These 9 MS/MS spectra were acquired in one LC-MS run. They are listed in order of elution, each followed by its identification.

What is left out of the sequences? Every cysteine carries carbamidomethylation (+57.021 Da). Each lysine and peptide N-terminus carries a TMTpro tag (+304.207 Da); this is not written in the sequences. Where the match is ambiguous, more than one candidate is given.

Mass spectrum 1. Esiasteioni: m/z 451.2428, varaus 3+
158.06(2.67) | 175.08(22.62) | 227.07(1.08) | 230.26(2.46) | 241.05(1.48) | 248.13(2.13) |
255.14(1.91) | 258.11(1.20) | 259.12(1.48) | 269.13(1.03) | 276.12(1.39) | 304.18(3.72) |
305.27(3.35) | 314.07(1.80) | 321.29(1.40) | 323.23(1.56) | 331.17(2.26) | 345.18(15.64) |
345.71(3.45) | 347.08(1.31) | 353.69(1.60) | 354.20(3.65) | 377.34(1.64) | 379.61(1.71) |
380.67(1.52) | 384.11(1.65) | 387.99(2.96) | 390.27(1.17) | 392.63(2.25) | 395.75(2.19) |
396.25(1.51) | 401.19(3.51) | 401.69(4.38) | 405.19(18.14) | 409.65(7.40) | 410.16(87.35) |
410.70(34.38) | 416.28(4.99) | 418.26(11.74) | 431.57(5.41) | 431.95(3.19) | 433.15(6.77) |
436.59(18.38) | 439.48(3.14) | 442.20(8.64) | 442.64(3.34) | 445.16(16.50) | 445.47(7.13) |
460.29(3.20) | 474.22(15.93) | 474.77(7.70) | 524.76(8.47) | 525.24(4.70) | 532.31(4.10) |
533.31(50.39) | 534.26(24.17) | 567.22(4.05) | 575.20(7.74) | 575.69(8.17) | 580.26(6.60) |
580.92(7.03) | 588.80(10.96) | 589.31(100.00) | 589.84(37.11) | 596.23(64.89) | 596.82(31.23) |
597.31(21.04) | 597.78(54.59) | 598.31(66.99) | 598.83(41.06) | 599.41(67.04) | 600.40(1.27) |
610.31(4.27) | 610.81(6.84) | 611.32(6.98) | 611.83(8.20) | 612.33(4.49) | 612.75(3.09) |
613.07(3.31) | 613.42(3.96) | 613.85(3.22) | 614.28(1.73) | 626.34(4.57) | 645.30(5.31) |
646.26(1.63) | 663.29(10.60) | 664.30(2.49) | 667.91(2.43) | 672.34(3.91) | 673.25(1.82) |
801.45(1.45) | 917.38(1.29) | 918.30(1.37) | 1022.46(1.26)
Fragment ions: 175.08 -> y1 | 304.18 -> y2 | 405.19 -> y3 | 663.29 -> y5 | 410.16 -> y6++ | 418.26 -> b1 | 533.31 -> b2 | 345.18 -> b3++ | 474.22 -> b5++ | 524.76 -> b6++ | 589.31 -> b7++ | 158.06 -> y1-NH3 | 645.30 -> y5-H2O | 672.34 -> b3-NH3 | 445.16 -> precursor-H2O+++ | 646.26 -> y5-H2O isotope | 664.30 -> y5 isotope | 673.25 -> b3-NH3 isotope
First choice: IDREETER [0.99]
Calculated monoisotopic mass: 1350.7064 Da; Matched intensity: 35%; Bonds covered: 6 of 7; Protein match: Methionine ABC transporter ATP-binding protein (KY5_5632, A0A291QFT4); Location: 287-294; Precursor neutral mass: 1350.707 Da; Residues whose order the peaks leave open: none

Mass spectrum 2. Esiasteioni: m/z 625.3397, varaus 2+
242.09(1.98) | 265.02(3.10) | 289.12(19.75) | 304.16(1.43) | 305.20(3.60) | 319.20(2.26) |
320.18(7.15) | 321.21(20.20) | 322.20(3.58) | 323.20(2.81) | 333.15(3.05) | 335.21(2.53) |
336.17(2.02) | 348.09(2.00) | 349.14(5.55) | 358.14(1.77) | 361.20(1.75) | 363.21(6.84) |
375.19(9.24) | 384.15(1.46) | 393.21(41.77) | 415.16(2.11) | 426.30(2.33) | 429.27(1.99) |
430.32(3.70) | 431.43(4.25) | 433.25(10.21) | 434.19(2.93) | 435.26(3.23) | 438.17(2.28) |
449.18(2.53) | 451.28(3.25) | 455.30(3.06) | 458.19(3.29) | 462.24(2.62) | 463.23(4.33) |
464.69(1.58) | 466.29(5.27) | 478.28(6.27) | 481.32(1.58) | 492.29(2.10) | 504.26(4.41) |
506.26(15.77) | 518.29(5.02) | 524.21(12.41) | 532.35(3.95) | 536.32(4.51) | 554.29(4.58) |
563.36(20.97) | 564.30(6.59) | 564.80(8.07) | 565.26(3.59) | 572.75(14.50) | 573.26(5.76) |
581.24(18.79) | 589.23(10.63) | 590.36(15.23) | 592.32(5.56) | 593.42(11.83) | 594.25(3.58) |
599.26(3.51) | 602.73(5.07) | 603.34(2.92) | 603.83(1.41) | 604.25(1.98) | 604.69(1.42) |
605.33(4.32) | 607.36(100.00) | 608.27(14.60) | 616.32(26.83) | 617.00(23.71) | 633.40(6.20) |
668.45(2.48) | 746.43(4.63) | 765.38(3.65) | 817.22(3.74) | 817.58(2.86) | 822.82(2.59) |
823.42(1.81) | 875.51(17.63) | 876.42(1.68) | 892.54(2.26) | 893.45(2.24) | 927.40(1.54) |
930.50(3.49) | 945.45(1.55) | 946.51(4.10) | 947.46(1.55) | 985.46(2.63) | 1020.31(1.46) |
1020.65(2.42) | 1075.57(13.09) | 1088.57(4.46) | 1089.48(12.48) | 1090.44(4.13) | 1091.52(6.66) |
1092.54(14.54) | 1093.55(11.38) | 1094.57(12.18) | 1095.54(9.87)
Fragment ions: 304.16 -> y2 | 375.19 -> y3 | 433.25 -> b1 | 633.40 -> b3 | 875.51 -> b5 | 946.51 -> b6 | 1075.57 -> b7 | 599.26 -> y5-H2O | 605.33 -> a3 | 434.19 -> b1 isotope | 876.42 -> b5 isotope | 947.46 -> b6 isotope
First choice: QAELEAER [0.90]
Calculated monoisotopic mass: 1248.6635 Da; Matched intensity: 10%; Bonds covered: 5 of 7; Protein match: Phenylalanine--tRNA ligase alpha subunit (pheS, A0ABY3WU66); Location: 92-99; Precursor neutral mass: 1248.665 Da; Residues whose order the peaks leave open: A2-E3, L4-E5

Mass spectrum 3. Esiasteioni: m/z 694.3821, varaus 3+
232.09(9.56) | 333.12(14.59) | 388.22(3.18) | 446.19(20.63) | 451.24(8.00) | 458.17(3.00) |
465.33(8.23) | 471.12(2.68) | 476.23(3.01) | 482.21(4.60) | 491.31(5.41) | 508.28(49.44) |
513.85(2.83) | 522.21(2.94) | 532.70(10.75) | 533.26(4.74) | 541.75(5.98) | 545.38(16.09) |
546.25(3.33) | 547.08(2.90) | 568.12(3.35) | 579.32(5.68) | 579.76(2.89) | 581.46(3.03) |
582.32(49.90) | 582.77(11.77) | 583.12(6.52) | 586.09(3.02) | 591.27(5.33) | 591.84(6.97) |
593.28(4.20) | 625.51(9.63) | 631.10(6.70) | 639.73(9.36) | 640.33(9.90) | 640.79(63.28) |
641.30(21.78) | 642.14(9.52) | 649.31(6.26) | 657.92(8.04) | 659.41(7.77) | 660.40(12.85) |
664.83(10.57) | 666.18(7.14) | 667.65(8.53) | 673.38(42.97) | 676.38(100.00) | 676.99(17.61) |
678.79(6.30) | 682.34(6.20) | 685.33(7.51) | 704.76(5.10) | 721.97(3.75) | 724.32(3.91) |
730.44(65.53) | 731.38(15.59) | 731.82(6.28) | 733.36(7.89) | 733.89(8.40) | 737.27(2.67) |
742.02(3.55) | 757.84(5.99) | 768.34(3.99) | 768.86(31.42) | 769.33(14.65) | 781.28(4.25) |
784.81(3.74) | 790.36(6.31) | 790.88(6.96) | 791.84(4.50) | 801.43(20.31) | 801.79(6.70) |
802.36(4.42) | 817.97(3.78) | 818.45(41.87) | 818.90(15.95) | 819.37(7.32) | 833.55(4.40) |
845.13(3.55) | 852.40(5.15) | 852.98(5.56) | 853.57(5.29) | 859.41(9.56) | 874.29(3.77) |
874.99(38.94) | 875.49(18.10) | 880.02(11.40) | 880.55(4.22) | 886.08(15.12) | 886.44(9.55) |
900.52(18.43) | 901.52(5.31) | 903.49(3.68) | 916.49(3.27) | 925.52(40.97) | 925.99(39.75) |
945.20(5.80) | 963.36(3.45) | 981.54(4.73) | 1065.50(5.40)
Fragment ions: 232.09 -> y2 | 333.12 -> y3 | 446.19 -> y4 | 545.38 -> y5 | 673.38 -> y7 | 730.44 -> y8 | 801.43 -> y9 | 900.52 -> y10 | 451.24 -> y10++ | 781.28 -> b4 | 640.79 -> b9++ | 676.38 -> b10++ | 768.86 -> b13++ | 818.45 -> b14++ | 874.99 -> b15++ | 925.52 -> b16++ | 1065.50 -> b7-NH3 | 546.25 -> y5 isotope | 731.38 -> y8 isotope | 901.52 -> y10 isotope
First choice: SNQM[Oxidation]SLTVVAGGAVITGR [0.99]
Calculated monoisotopic mass: 2080.1271 Da; Matched intensity: 46%; Bonds covered: 9 of 17; Protein match: Uncharacterized protein (KY5_6639c, A0A291QJF8); Location: 24-41; Precursor neutral mass: 2080.124 Da; Residues whose order the peaks leave open: S1-M4, S5-V8, G12-A13, G17-R18

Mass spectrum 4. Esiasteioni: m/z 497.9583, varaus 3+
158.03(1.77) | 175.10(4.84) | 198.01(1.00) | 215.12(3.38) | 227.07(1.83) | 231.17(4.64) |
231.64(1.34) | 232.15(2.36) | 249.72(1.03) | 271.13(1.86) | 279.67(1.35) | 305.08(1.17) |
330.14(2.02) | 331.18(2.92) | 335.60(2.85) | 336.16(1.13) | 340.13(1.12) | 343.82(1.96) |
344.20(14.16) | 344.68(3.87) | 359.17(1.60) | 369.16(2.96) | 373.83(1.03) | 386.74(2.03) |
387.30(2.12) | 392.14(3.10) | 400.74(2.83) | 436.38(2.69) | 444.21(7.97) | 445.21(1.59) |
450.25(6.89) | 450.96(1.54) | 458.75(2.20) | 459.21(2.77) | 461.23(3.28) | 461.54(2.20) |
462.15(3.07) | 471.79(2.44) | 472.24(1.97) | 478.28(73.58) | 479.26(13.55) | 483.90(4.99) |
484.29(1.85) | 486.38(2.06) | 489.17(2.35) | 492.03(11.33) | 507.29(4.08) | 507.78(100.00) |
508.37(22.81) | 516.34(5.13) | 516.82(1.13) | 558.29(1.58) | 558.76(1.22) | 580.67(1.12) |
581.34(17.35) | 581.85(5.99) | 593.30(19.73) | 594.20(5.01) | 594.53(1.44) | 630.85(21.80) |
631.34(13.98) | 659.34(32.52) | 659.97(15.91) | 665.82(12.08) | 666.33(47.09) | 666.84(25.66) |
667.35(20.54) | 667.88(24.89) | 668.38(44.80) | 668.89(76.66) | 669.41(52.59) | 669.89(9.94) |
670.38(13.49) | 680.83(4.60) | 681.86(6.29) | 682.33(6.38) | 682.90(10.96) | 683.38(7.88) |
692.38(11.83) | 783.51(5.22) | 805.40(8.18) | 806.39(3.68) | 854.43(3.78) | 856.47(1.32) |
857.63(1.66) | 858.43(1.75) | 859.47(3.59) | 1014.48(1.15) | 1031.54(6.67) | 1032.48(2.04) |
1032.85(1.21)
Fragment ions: 175.10 -> y1 | 331.18 -> y3 | 478.28 -> y4 | 593.30 -> y5 | 692.38 -> y6 | 805.40 -> y7 | 1031.54 -> y9 | 516.34 -> y9++ | 344.20 -> b3++ | 450.25 -> b5++ | 507.78 -> b6++ | 581.34 -> b7++ | 630.85 -> b8++ | 215.12 -> y2-NH3 | 669.41 -> b3-H2O | 783.51 -> b4-NH3 | 659.34 -> b9++ or a3 | 492.03 -> precursor-H2O+++ | 479.26 -> y4 isotope | 594.20 -> y5 isotope | 806.39 -> y7 isotope | 1032.48 -> y9 isotope
First choice: RPELVDFVGR [0.99]
Calculated monoisotopic mass: 1490.8530 Da; Matched intensity: 47%; Bonds covered: 8 of 9; Protein match: Putative acyl-CoA dehydrogenase (KY5_0787c, A0A291Q2U4); Location: 334-343; Precursor neutral mass: 1490.853 Da; Residues whose order the peaks leave open: P2-E3

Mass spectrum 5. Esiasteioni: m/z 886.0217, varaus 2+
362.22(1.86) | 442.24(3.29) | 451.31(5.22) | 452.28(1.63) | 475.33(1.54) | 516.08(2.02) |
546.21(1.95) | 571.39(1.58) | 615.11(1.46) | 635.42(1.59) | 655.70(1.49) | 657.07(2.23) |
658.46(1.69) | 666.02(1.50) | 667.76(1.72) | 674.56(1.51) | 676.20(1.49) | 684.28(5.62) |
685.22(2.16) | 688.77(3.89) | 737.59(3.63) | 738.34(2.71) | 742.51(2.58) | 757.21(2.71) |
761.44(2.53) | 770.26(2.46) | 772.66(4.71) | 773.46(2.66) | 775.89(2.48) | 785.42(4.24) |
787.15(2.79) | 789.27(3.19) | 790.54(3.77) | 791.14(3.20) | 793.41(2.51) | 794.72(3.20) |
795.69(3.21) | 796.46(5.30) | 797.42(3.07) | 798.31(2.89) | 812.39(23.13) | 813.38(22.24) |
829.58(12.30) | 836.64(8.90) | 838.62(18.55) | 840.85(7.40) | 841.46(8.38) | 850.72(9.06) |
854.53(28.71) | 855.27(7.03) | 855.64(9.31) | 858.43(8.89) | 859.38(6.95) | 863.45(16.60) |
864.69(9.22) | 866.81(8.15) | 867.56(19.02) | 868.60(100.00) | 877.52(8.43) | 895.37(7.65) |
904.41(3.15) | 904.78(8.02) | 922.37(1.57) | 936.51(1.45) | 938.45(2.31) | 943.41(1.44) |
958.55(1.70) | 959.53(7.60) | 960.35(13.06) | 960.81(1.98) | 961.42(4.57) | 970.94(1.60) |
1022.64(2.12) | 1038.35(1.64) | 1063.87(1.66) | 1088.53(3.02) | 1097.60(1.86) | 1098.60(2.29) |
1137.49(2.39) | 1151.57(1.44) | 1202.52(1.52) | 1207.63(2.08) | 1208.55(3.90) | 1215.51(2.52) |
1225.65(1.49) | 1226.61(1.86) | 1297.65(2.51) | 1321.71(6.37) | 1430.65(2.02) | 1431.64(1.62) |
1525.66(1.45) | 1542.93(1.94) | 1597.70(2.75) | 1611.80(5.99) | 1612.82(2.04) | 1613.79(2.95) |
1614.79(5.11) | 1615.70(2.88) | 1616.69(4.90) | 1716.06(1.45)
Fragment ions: 451.31 -> y1 | 836.64 -> y5 | 1022.64 -> b8 | 452.28 -> y1 isotope
First choice: GLAGAFNSNAIK [0.90]
Calculated monoisotopic mass: 1770.0285 Da; Matched intensity: 3%; Bonds covered: 3 of 11; Protein match: ATP synthase gamma chain (atpG, A0A291QG19); Location: 87-98; Precursor neutral mass: 1770.029 Da; Residues whose order the peaks leave open: G1-N7, N9-I11

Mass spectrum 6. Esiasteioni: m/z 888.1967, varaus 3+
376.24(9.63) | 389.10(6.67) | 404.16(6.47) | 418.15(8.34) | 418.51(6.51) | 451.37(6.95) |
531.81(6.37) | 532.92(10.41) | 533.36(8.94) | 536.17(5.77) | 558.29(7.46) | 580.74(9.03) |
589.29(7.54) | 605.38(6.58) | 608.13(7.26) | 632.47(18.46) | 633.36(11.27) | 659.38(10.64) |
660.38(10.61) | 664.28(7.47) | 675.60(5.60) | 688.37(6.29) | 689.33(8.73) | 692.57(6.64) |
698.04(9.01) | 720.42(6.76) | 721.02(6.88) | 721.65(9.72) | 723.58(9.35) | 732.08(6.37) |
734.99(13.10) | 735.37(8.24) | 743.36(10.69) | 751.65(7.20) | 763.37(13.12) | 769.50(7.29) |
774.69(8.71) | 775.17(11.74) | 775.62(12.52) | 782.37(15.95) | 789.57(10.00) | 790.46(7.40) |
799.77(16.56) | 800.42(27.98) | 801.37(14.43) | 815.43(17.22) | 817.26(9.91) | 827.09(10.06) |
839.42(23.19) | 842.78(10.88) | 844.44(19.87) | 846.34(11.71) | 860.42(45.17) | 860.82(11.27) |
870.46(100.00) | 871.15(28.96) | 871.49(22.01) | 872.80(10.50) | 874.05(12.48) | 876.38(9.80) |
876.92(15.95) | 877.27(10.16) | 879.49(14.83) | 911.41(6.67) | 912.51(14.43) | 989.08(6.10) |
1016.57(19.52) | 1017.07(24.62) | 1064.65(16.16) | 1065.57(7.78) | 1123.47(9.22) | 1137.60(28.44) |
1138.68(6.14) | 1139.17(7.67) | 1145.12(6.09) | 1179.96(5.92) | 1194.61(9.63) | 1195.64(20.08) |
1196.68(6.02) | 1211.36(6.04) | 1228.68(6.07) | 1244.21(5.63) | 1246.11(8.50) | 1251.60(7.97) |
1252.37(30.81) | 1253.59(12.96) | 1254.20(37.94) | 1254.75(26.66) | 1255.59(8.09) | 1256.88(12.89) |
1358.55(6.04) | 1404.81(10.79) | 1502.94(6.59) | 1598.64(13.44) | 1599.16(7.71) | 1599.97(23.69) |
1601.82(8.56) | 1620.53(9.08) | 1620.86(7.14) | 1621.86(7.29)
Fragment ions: 911.41 -> y8 | 1137.60 -> y10 | 1194.61 -> y11 | 1404.81 -> y13 | 751.65 -> y14++ | 800.42 -> y15++ | 1016.57 -> y16++ | 1123.47 -> y18++ | 418.15 -> b1 | 632.47 -> b3 | 1064.65 -> b4 | 532.92 -> b4++ | 734.99 -> b8++ | 763.37 -> b9++ | 876.92 -> b11++ | 1195.64 -> b17++ | 1065.57 -> b4 isotope
First choice: LVDKPPPLGPEPEVAQLVR [0.98]
Calculated monoisotopic mass: 2661.5715 Da; Matched intensity: 19%; Bonds covered: 9 of 18; Protein match: Peptidase S45, penicillin amidase (KY5_0653c, A0A291Q1Q8); Location: 133-151; Precursor neutral mass: 2661.568 Da; Residues whose order the peaks leave open: V2-D3, P7-L8, P10-E11, P12-L17, V18-R19

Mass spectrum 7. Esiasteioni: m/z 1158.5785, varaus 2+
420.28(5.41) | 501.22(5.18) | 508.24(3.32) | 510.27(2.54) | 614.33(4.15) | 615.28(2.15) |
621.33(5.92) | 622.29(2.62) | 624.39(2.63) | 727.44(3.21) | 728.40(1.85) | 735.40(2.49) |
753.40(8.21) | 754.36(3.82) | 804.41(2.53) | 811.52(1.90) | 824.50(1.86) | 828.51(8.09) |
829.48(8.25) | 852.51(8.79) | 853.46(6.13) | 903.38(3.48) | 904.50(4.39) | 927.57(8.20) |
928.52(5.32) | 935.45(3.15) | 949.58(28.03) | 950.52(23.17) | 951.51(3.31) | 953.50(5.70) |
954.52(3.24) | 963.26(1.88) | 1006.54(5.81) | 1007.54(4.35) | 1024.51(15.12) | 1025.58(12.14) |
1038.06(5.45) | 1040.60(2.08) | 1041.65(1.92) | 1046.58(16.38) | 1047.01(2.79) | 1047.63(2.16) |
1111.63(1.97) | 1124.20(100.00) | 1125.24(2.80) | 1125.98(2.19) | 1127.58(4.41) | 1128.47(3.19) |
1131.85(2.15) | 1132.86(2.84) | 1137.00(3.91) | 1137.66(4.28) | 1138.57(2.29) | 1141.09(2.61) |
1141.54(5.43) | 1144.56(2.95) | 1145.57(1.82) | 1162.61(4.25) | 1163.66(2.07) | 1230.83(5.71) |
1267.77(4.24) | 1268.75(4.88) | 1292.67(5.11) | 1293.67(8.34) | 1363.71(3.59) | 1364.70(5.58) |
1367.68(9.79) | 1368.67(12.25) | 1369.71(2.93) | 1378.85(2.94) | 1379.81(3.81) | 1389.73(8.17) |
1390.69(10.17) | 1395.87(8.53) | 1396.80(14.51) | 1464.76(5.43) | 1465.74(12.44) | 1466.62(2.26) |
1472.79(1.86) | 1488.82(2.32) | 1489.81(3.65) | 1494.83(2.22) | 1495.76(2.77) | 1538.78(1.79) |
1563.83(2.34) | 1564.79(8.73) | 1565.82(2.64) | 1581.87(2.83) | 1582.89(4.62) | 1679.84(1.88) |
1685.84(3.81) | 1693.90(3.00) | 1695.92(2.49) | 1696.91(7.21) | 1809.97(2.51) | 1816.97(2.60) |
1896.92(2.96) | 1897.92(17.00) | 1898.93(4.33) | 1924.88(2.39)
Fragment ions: 949.58 -> y9 | 1292.67 -> y12 | 1363.71 -> y13 | 1464.76 -> y14 | 1563.83 -> y15 | 1896.92 -> y18 | 420.28 -> b1 | 624.39 -> b3 | 753.40 -> b4 | 852.51 -> b5 | 953.50 -> b6 | 1024.51 -> b7 | 1367.68 -> b10 | 1046.58 -> y10-H2O | 1144.56 -> y11-NH3 | 735.40 -> b4-H2O | 935.45 -> b6-H2O | 1006.54 -> b7-H2O | 1137.66 -> b8-H2O | 824.50 -> a5 | 1127.58 -> a8 | 1396.80 -> a11 | 754.36 -> b4 isotope | 853.46 -> b5 isotope | 954.52 -> b6 isotope | 1025.58 -> b7 isotope | 1145.57 -> y11-NH3 isotope
First choice: DGFEVTAMPDGLSGLEAFR [0.90]
Calculated monoisotopic mass: 2315.1428 Da; Matched intensity: 30%; Bonds covered: 7 of 18; Protein match: Transcriptional regulatory protein CseB (KY5_4501c, A0A291QCT8); Location: 27-45; Precursor neutral mass: 2315.142 Da; Residues whose order the peaks leave open: G2-F3, M8-D10, G11-R19

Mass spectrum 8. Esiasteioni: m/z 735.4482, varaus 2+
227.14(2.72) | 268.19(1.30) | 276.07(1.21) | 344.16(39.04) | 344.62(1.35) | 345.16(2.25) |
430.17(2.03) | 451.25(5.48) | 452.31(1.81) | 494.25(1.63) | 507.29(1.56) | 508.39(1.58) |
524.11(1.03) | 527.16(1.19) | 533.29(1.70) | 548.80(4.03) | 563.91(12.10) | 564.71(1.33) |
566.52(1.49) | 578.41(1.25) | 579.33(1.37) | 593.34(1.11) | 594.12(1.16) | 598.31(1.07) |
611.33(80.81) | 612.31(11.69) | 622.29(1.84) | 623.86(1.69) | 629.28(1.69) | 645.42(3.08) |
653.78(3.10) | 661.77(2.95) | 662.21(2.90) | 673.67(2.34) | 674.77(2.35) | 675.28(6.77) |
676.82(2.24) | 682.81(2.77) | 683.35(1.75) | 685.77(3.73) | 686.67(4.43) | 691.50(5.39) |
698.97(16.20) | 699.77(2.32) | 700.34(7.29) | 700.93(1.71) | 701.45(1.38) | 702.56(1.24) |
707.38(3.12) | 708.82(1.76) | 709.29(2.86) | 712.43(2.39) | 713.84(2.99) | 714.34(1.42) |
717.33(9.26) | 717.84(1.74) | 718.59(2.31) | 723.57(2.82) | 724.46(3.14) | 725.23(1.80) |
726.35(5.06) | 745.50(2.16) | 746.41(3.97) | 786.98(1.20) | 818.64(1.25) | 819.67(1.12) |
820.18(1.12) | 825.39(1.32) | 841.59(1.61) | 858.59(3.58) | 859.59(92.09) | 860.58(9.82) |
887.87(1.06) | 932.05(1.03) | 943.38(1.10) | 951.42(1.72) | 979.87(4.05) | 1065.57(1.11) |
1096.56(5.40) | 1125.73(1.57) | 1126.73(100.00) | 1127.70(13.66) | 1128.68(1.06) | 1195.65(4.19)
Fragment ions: 344.16 -> y3 | 611.33 -> y6 | 724.46 -> y7 | 645.42 -> b3 | 746.41 -> b4 | 859.59 -> b5 | 1126.73 -> b8 | 718.59 -> a4 | 612.31 -> y6 isotope | 860.58 -> b5 isotope | 1127.70 -> b8 isotope
First choice: IQVTLPGLPEV [0.90]
Calculated monoisotopic mass: 1468.8826 Da; Matched intensity: 64%; Bonds covered: 4 of 10; Protein match: histidine kinase (KY5_5414c, A0A291QFP6); Location: 349-359; Precursor neutral mass: 1468.882 Da; Residues whose order the peaks leave open: I1-V3, P6-L8, P9-V11

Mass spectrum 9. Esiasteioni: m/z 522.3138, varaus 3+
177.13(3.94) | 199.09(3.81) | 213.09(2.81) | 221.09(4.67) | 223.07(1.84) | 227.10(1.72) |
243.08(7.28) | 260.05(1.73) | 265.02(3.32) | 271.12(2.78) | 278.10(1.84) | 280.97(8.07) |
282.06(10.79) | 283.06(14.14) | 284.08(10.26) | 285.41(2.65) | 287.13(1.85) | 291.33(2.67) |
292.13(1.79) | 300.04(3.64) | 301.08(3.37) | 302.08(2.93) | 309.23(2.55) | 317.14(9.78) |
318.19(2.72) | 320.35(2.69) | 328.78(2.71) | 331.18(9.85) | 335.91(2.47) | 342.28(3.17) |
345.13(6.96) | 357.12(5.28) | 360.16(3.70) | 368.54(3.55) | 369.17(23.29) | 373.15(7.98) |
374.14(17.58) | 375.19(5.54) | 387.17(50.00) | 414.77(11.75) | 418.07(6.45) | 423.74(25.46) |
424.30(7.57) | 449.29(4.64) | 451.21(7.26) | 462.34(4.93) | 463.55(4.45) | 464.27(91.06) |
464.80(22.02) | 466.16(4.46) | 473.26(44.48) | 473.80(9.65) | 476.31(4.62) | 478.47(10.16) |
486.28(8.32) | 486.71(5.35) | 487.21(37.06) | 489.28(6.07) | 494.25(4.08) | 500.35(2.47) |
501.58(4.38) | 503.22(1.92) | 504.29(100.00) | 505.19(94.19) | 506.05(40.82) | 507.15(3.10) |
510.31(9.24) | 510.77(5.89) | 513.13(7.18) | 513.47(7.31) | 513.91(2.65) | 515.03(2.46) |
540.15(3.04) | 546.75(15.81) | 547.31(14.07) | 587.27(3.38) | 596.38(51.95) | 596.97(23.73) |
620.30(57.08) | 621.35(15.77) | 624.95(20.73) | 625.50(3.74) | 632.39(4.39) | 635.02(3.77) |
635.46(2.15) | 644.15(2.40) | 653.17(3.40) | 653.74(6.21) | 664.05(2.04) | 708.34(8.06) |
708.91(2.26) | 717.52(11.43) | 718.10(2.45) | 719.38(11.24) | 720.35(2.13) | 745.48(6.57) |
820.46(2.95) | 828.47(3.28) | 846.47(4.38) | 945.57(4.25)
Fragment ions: 317.14 -> y3 | 374.14 -> y4 | 473.26 -> y5 | 620.30 -> y6 | 719.38 -> y7 | 820.46 -> y8 | 632.39 -> b3 | 745.48 -> b4 | 846.47 -> b5 | 945.57 -> b6 | 473.80 -> b6++ | 546.75 -> b7++ | 596.38 -> b8++ | 624.95 -> b9++ | 464.27 -> b6-H2O++ | 708.34 -> b11-H2O++ | 717.52 -> b11++ or a4 | 375.19 -> y4 isotope | 621.35 -> y6 isotope | 720.35 -> y7 isotope
First choice: LVDLTVFVGGQL [0.90]
Calculated monoisotopic mass: 1563.9197 Da; Matched intensity: 34%; Bonds covered: 7 of 11; Protein match: NAD-dependent glyceraldehyde-3-phosphate dehydrogenase (KY5_1871c, A0A291Q5A1); Location: 325-336; Precursor neutral mass: 1563.920 Da; Residues whose order the peaks leave open: L1-D3, G10-L12

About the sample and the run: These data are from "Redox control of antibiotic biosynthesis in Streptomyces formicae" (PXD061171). The sample was obtained from Streptomyces formicae. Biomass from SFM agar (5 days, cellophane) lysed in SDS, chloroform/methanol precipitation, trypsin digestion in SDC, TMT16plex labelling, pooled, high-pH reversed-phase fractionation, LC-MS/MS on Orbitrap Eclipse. The protein sample was treated with trypsin for digestion. Instrument: Orbitrap Eclipse; fragmentation: CID. MS2 resolution: low (0.5 m/z tolerance).